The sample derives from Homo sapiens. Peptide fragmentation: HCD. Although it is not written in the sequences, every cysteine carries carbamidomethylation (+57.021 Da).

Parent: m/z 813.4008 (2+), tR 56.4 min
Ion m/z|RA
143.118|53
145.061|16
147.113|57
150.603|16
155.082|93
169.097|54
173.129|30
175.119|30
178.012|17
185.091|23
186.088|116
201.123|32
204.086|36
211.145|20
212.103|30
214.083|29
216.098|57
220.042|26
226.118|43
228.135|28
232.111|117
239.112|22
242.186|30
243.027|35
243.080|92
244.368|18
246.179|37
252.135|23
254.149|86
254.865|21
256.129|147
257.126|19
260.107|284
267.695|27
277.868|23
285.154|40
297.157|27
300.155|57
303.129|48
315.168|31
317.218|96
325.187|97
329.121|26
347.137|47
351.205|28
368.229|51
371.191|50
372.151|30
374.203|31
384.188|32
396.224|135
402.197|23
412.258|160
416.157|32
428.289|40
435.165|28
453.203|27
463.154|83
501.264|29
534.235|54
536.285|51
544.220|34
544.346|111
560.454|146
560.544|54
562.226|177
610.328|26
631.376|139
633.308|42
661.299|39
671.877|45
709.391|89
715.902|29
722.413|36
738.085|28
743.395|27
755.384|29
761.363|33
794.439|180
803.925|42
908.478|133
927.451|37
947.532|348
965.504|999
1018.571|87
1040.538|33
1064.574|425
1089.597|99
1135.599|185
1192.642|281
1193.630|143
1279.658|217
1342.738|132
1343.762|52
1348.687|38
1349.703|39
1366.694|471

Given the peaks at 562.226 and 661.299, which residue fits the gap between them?
A gap of 99.073 fits valine (V), residue mass 99.068.

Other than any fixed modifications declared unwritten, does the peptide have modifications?
None.

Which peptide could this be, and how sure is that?
VCSSGAVGNYSGGLAVK
Confidence: 99%

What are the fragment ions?
ion	m/z
int. SG	145.061
y1	147.113
int. SGA	216.098
int. GAV	228.135
a2	232.111
y2	246.179
b2	260.107
int. GAVG	285.154
int. SSGA	303.129
int. SGAV	315.168
y3	317.218
b3	347.137
b4-H2O	416.157
a6	534.235
b6-H2O	544.220
y6	544.346
b6	562.226
y7	631.376
b7	661.299
y8	794.439
y9	908.478
y10	965.504
y11	1064.574
y12	1135.599
y13	1192.642
y14	1279.658
y15-H2O	1348.687
y15	1366.694

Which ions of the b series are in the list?
b2, b3, b6 and b7.

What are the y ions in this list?
y1, y2, y3, y6, y7, y8, y9, y10, y11, y12, y13, y14 and y15.

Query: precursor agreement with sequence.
-0.5 ppm, based on a calculated m/z of 813.4012.

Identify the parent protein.
Methylated-DNA--protein-cysteine methyltransferase (MGMT, P16455), residues 149 to 165.